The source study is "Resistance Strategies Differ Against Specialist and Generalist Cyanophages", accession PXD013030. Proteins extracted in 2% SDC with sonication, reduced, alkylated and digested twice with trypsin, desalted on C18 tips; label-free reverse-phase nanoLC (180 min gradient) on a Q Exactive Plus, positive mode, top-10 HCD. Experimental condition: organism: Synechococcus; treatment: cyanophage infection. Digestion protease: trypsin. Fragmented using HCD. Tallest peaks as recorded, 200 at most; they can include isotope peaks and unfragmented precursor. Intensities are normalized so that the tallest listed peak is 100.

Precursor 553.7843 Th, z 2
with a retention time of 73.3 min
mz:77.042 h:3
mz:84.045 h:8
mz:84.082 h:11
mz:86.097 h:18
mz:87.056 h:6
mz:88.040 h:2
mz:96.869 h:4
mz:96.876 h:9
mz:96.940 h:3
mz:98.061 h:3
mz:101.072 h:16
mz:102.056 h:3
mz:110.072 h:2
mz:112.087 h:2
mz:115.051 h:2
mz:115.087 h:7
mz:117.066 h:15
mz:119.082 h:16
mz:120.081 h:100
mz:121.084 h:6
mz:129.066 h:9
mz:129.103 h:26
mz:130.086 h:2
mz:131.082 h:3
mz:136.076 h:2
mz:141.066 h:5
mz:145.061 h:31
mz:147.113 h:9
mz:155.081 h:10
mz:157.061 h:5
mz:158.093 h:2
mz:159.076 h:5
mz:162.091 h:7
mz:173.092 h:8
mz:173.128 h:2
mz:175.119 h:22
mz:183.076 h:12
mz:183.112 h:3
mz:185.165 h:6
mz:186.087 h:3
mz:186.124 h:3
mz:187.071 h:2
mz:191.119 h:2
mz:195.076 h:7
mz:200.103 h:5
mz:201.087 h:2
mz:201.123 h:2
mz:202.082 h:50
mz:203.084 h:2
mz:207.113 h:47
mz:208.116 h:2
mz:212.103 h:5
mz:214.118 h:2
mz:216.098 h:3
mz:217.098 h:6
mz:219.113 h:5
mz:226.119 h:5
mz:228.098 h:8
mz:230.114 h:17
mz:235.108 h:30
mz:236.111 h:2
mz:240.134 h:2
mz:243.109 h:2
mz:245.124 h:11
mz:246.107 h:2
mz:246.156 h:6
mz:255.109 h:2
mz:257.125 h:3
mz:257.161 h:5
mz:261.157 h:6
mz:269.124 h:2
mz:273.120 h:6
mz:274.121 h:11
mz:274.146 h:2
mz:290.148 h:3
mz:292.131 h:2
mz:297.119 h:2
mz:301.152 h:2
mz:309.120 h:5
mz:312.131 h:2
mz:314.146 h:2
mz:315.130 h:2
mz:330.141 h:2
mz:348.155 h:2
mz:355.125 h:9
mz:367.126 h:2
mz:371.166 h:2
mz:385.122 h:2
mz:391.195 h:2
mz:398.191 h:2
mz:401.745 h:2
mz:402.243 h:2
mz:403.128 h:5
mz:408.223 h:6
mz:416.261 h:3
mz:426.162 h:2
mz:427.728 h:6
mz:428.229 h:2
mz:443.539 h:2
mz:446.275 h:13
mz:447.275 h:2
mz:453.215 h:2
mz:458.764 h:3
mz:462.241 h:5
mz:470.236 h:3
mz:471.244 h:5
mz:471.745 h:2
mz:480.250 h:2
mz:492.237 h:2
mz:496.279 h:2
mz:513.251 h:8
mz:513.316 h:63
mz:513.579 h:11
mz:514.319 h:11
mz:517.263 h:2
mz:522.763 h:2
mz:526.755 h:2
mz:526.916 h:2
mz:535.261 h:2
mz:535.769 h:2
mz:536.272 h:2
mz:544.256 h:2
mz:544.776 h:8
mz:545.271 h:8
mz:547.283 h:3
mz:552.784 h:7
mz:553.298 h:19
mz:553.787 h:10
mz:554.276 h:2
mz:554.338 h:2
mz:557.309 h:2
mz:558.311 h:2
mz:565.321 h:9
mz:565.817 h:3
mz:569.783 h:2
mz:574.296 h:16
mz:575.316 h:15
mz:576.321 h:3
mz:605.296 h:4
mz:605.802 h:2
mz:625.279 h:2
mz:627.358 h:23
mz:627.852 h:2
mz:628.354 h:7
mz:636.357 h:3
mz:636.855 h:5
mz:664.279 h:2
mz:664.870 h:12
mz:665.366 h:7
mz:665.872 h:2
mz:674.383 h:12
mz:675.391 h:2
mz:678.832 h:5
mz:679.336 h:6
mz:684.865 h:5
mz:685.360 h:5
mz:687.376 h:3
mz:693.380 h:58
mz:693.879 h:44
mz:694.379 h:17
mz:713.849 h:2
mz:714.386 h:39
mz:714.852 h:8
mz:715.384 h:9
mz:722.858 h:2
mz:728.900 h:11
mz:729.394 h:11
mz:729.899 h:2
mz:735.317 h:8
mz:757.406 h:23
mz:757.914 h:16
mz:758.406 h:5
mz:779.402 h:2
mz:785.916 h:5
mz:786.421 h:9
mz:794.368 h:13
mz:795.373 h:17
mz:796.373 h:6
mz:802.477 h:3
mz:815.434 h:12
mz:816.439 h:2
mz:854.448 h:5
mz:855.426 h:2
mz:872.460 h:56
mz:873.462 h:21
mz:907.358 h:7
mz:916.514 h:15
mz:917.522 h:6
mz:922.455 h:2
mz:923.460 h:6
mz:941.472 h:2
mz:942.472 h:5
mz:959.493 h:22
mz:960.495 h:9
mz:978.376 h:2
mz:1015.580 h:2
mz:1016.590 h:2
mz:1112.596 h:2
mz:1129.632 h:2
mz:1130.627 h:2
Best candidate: FSGTSNPGLAR (confidence 99%)
Calculated monoisotopic mass: 1105.5516 Da; Share of listed intensity explained: 46%; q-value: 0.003; Measured neutral mass: 1105.554 Da; Termini: one end was not made by the enzyme; Order taken from the database: G8-L9
Fragment assignments: 86.097 imm(L/I); 87.056 imm(N); 112.087 imm(R-NH3); 117.066 internal SG-CO; 120.081 imm(F); 121.084 imm(F)+i; 131.082 internal GT-CO; 141.066 internal GT-H2O; 145.061 internal SG; 155.081 internal PG; 158.093 y1-NH3; 159.076 internal GT; 175.119 y1; 202.082 internal SN; 203.084 internal SN+i; 207.113 a2; 208.116 a2+i; 212.103 internal NP; 217.098 b2-H2O; 228.098 internal SGT-H2O; 235.108 b2; 236.111 b2+i; 246.107 internal SGT; 246.156 y2; 257.161 y5²⁺; 269.124 internal NPG; 274.121 b3-H2O; 292.131 b3; 408.223 y8²⁺; 416.261 y4; 427.728 y9-H2O²⁺; 428.229 y9-H2O²⁺+i; 471.244 y10-H2O²⁺; 471.745 y10-H2O²⁺+i; 480.250 y10²⁺; 513.316 y5; 514.319 y5+i; 544.776 p-H2O²⁺; 545.271 p-NH3²⁺; 553.787 p²⁺; 627.358 y6; 714.386 y7; 715.384 y7+i; 815.434 y8; 816.439 y8+i; 854.448 y9-H2O; 855.426 y9-NH3; 872.460 y9; 873.462 y9+i; 942.472 y10-NH3; 959.493 y10; 960.495 y10+i